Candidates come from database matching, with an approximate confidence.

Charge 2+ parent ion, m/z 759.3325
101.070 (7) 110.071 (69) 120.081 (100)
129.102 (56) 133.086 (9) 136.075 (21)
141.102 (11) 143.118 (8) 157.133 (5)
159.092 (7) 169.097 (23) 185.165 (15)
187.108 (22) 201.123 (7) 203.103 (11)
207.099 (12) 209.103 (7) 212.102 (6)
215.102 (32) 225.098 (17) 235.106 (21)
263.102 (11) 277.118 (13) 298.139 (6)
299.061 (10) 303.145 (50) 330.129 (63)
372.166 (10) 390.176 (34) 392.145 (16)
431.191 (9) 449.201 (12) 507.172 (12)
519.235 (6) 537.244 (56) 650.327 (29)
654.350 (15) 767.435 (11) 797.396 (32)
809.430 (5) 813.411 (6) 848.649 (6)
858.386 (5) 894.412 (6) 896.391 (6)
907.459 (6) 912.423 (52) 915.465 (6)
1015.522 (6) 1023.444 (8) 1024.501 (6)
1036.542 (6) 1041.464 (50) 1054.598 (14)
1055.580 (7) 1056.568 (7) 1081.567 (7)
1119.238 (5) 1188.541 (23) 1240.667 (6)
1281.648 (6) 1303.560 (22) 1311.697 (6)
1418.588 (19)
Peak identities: 120.08 is Imm-F, 110.07 is Imm-H, 330.13 is b3, 537.24 is y4, 912.42 is y7, 1041.46 is y8, 303.15 is y2, 390.18 is y3, 797.40 is y6, 215.10 is b2, 650.33 is y5, 1188.54 is y9, 187.11 is a2, 1303.56 is y10, 235.11 is int(FS), 1418.59 is y11, 225.10 is int(SH), 392.15 is int(DFE), 277.12 is int(FE), 507.17 is int(DDFE), 263.10 is int(DF), 372.17 is y3-H2O, 894.41 is y7-H2O, 519.24 is y4-H2O
Ranking:
* VDDFEDFIFSHF - confident, 99%
Chemical formula: C73H92N14O22; Precursor error: -0.4 ppm; Matched intensity: 66%; Backbone bonds with an ion: 10 of 11; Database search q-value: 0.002; Order not fixed by the main ion series: H11-F12

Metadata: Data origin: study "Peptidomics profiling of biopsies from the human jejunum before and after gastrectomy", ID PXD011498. The analysed material came from Homo sapiens. Conditions of this sample: material: jejunum biopsy tissue; extract: peptides, guanidine HCl homogenate, acetonitrile precipitation, HLB solid phase extraction, reduced and alkylated. No protease step here; the peptides were measured undigested. Mass spectrometer: Q Exactive.